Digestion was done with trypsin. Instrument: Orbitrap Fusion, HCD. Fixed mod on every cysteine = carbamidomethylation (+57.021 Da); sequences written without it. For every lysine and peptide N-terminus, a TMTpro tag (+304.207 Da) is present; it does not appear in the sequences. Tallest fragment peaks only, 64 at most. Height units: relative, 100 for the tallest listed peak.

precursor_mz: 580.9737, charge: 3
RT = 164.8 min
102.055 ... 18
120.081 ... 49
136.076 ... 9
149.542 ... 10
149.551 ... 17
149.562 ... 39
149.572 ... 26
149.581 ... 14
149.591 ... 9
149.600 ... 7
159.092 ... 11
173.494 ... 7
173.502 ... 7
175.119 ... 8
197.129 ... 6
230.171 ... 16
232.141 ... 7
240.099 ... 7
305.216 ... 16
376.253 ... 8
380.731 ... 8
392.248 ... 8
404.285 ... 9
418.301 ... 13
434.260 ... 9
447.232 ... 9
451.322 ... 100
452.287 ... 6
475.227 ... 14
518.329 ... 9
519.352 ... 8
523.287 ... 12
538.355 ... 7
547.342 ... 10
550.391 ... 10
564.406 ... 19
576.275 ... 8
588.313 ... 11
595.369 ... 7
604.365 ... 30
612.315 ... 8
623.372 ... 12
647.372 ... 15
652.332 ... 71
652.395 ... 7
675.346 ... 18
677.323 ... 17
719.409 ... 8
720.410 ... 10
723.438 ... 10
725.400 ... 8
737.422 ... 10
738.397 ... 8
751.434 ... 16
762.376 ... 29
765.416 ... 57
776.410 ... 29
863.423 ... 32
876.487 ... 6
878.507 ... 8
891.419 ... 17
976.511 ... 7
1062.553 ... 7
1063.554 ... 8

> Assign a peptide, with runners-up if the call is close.
SMELLTSSLNEGR
Conf.: confident

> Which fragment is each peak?
y1 = 175.119 | y2 = 232.141 | y4 = 475.227 | y5 = 588.313 | y6 = 675.346 | y7 = 762.376 | y8 = 863.423 | y9 = 976.511 | b1 = 392.248 | b2 = 523.287 | b3 = 652.332 | b4 = 765.416 | b5 = 878.507 | a4 = 737.422 | E immonium = 102.055 | tag ion = 305.216

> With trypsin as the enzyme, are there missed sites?
Zero.

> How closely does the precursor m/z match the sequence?
The m/z should be 580.9756 in theory, so the error is -3.2 ppm.

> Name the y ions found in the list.
y1, y2, y4, y5, y6, y7, y8 and y9.